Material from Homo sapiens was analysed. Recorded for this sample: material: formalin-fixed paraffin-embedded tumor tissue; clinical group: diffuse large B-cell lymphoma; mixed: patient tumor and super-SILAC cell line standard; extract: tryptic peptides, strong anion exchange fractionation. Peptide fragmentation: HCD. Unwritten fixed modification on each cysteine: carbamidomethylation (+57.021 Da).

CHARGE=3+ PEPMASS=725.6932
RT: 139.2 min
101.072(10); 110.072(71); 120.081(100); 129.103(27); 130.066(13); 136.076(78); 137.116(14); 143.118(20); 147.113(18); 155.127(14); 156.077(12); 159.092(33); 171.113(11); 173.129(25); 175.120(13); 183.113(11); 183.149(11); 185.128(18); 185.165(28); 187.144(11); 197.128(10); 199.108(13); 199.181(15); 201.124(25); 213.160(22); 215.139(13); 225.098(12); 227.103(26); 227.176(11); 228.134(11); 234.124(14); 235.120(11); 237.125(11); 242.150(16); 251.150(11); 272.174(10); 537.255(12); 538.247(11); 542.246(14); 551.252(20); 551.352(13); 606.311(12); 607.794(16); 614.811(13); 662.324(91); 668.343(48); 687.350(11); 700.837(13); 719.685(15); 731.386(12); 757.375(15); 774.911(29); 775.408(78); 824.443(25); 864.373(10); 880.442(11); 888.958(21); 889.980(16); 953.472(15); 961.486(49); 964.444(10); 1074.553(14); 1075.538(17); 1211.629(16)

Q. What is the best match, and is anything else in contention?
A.
1) N[+0.9840]GPEEVSHLHLWIGQQSSR | very high

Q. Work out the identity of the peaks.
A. 175.120 -> y1; 662.324 -> y6; 775.408 -> y7; 961.486 -> y8; 1074.553 -> y9; 1211.629 -> y10; 606.311 -> y10²⁺; 731.386 -> y12²⁺; 774.911 -> y13²⁺; 824.443 -> y14²⁺; 888.958 -> y15²⁺; 953.472 -> y16²⁺; 668.343 -> y17³⁺; 687.350 -> y18³⁺; 964.444 -> b9; 551.252 -> b10²⁺; 607.794 -> b11²⁺; 700.837 -> b12²⁺; 757.375 -> b13²⁺; 880.442 -> y15-NH3²⁺; 542.246 -> b10-H2O²⁺; 719.685 -> parent-H2O³⁺; 143.118 -> int IG-CO; 171.113 -> int IG; 199.108 -> int PE-CO; 225.098 -> int SH; 227.103 -> int PE; 251.150 -> int HL; 101.072 -> Q immonium; 110.072 -> H immonium; 159.092 -> W immonium